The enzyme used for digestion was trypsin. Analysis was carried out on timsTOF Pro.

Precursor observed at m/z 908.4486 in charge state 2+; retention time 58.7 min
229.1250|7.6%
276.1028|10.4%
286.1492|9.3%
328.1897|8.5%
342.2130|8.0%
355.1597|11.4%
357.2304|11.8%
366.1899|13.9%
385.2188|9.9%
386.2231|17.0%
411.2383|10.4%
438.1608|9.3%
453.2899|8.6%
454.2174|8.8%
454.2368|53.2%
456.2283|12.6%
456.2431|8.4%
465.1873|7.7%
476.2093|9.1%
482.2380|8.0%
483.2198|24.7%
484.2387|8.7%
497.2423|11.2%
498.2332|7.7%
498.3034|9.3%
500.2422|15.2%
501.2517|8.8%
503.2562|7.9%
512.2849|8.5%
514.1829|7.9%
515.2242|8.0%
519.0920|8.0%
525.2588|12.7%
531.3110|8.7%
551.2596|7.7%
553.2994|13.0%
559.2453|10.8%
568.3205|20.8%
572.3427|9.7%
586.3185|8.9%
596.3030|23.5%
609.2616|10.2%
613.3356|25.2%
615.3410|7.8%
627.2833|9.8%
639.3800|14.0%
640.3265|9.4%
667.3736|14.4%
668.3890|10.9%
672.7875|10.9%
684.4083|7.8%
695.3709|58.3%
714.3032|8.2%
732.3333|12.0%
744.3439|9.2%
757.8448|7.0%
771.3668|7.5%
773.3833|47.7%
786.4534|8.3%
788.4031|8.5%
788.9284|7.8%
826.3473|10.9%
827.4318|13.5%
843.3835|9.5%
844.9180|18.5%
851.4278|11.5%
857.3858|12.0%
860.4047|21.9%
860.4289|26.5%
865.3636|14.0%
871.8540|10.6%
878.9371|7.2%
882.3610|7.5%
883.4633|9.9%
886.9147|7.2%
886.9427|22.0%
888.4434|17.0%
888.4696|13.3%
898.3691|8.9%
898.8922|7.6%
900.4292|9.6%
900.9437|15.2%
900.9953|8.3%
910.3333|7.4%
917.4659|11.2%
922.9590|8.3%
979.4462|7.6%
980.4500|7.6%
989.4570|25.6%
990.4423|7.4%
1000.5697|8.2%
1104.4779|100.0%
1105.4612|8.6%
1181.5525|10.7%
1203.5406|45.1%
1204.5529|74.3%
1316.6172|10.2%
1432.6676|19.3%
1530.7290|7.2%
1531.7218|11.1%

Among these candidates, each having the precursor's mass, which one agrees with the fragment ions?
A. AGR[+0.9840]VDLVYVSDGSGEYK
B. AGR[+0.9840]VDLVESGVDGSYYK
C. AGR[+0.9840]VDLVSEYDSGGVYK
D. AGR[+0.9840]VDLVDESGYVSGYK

D

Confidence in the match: 90%
Peaks accounted for: {"y_10": 1104.4779, "b_7-NH3": 695.3709, "y_4": 454.2368, "y_7": 773.3833, "y_11": 1203.5406, "y_9": 989.4570, "b_6": 613.3356, "b_5-NH3": 483.2198, "b_6-NH3": 596.3030, "y_8": 860.4047, "b_14-NH3": 1432.6676, "b_5": 500.2422, "b_8": 827.4318, "y_5": 553.2994, "y_14+i": 1531.7218, "y_12": 1316.6172, "b_4": 385.2188, "y_8-NH3": 843.3835, "b_3": 286.1492, "b_5-H2O": 482.2380, "y_14": 1530.7290}